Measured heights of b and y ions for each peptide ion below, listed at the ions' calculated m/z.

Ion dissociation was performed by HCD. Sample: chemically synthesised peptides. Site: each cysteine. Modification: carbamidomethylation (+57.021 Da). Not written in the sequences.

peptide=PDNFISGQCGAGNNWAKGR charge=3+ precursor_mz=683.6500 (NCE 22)
213.087, 15% b2;
327.130, 15% b3;
474.198, 25% b4;
587.282, 20% b5;
595.778, 10% y11^2;
674.314, 10% b6;
688.318, 30% y13^2;
731.834, 100% y14^2;
788.376, 55% y15^2;
861.910, 15% y16^2;
918.932, 30% y17^2;
976.445, 15% y18^2

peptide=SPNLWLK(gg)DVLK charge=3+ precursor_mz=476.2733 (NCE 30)
147.113, 66% y1;
185.092, 34% b2;
260.197, 36% y2;
299.135, 27% b3;
358.719, 10% y5^2;
359.265, 22% y3;
412.219, 57% b4;
415.261, 23% y6^2;
474.292, 71% y4;
508.300, 18% y7^2;
564.842, 17% y8^2;
598.298, 45% b5;
621.864, 5% y9^2;
670.390, 16% y10^2;
711.382, 23% b6;
716.430, 100% y5;
829.514, 46% y6;
1015.594, 22% y7;
1128.678, 7% y8

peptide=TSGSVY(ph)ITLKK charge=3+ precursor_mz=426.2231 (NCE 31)
147.113, 66% y1;
189.087, 27% b2;
245.173, 3% y4^2;
275.208, 42% y2;
388.292, 21% y3;
423.230, 23% y6^2;
472.764, 46% y7^2;
489.340, 51% y4;
516.280, 37% y8^2;
544.791, 28% y9^2;
588.307, 12% y10^2;
602.424, 44% y5;
845.453, 100% y6;
944.522, 21% y7;
1031.554, 6% y8

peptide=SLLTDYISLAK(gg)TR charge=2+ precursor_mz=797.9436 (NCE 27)
175.119, 15% y1;
201.123, 35% b2;
314.207, 13% b3;
415.255, 10% b4;
518.305, 13% y3;
530.282, 13% b5;
589.342, 30% y4;
693.345, 27% b6;
697.886, 14% y11^2;
702.426, 14% y5;
789.458, 100% y6;
806.429, 15% b7;
893.461, 16% b8;
902.542, 56% y7;
1065.605, 37% y8;
1180.632, 45% y9;
1281.680, 44% y10;
1394.764, 11% y11

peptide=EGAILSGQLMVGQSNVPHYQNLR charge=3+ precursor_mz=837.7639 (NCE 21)
175.119, 1% y1;
187.071, 3% b2;
258.108, 21% b3;
371.193, 22% b4;
464.243, 8% y7^2;
484.277, 17% b5;
513.778, 1% y8^2;
530.305, 1% y4;
571.309, 6% b6;
614.315, 5% y10^2;
628.330, 3% b7;
678.344, 5% y11^2;
693.368, 1% y5;
706.855, 27% y12^2;
756.389, 19% b8;
821.910, 31% y14^2;
830.427, 3% y6;
869.473, 5% b9;
878.452, 22% y15^2;
927.480, 18% y7;
942.481, 9% y16^2;
970.992, 45% y17^2;
1000.513, 4% b10;
1014.508, 100% y18^2;
1071.050, 58% y19^2;
1099.582, 4% b11;
1127.592, 10% y20^2;
1227.623, 1% y10;
1412.703, 3% y12

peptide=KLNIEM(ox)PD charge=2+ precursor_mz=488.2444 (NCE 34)
134.045, 4% y1;
231.098, 100% y2;
242.186, 2% b2;
356.229, 4% b3;
378.133, 3% y3;
469.313, 7% b4;
598.356, 9% b5;
745.391, 9% b6